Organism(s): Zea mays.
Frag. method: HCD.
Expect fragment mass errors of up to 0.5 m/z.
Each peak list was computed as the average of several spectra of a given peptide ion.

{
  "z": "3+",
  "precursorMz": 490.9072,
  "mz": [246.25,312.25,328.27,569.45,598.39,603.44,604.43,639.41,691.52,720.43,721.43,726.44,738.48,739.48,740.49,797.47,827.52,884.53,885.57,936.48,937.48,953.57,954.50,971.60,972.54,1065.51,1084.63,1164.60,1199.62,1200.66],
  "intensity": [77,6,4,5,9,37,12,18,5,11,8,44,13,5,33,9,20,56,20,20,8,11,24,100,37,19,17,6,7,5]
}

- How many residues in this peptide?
  Peptide length = 14 residues.

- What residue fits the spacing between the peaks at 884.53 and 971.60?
  The separation is 87.07, consistent with serine (S) at residue mass 87.03.

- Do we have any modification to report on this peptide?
  No, none.

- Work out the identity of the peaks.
  971.60 y9
246.25 y2
884.53 y8
603.44 y5
972.54 y9+i
740.49 y6
954.50 y9-NH3
885.57 y8+i
827.52 y7
1084.63 y10
604.43 y5+i
953.57 y9-H2O or a10
1199.62 y11
569.45 b6-H2O
1200.66 y11+i
691.52 y13-H2O^2

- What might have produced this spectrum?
  AAEDLSGSHLDEVK - 0.99

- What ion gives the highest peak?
  Identity of m/z 971.60: y9 - the last 9 residues (SGSHLDEVK), charge 1+.

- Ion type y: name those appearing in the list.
  y2, y5, y6, y7, y8, y9, y10 and y11.

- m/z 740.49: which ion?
  Ion: y6. m/z: 740.49. Corresponds to the last 6 residues (HLDEVK), charge 1+.